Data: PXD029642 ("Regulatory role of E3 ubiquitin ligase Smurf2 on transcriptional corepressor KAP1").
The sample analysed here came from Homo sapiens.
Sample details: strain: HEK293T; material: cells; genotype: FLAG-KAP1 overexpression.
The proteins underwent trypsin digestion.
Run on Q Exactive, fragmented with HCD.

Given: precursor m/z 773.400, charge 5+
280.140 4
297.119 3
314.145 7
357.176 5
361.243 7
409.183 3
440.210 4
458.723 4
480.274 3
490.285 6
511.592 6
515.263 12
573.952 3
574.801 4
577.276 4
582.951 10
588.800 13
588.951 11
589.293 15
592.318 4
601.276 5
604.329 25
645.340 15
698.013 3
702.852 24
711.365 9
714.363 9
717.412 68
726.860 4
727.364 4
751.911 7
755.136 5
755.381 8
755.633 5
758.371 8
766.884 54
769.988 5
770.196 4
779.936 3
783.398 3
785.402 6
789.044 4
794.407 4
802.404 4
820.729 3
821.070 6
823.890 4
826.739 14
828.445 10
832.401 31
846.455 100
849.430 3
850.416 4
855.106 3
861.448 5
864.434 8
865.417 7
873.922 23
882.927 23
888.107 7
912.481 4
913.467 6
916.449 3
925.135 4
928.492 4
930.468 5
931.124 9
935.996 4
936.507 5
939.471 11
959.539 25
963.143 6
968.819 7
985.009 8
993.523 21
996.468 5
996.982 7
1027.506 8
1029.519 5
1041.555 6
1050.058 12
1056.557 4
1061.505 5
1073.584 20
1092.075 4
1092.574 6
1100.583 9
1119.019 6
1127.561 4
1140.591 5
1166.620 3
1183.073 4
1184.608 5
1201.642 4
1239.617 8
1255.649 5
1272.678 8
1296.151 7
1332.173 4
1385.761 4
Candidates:
* AAHEKQHNIFLDQMTIDEDKLIAQNLELNETIK	very strong, 99%
Explained intensity: 76%; Protein: Kinesin-like protein KIF11 (KIF11, P52732); Location: 871-903; Protein's organism: Homo sapiens; Stretches of unproven order: A1-H3, K5-H7, T31-K33
Fragment ions: y7 846.455 | y6 717.412 | b13++ 766.884 | b14++ 832.401 | y8 959.539 | y5 604.329 | b12++ 702.852 | b15-H2O++ 873.922 | b15++ 882.927 | y17++ 993.523 | y9 1073.584 | b11++ 645.340 | b21+++ 826.739 | b10++ 588.800 | y18++ 1050.058 | b9++ 515.263 | b15+++ 588.951 | b16++ 939.471 | y7-H2O 828.445 | y19++ 1100.583 | b22+++ 864.434 | y17-NH3++ 985.009 | b13-NH3++ 758.371 | y11 1272.678 | b21++ 1239.617 | y3 361.243 | b23+++ 888.107 | b25+++ 968.819 | b22++ 1296.151 | b17++ 996.982 | int. AQN 314.145 | y19-NH3++ 13C 1092.574 | y18-NH3++ 1041.555 | y4 490.285 | b13+++ 511.592 | b19++ 1119.019 | b18++ 1061.505 | b16-H2O++ 930.468 | b9 1029.519 | y11-NH3 1255.649 | y10-NH3 1184.608 | prec-NH3^5 769.988 | int. LDQ 357.176 | b20++ 1183.073 | y9-NH3 1056.557 | b3 280.140 | y12 1385.761 | b7 802.404 | y10 1201.642 | y19-NH3++ 1092.075 | b20+++ 789.044 | b8++ 458.723 | y10-H2O++ 592.318 | b14-NH3++ 823.890 | b4 409.183 | y8++ 480.274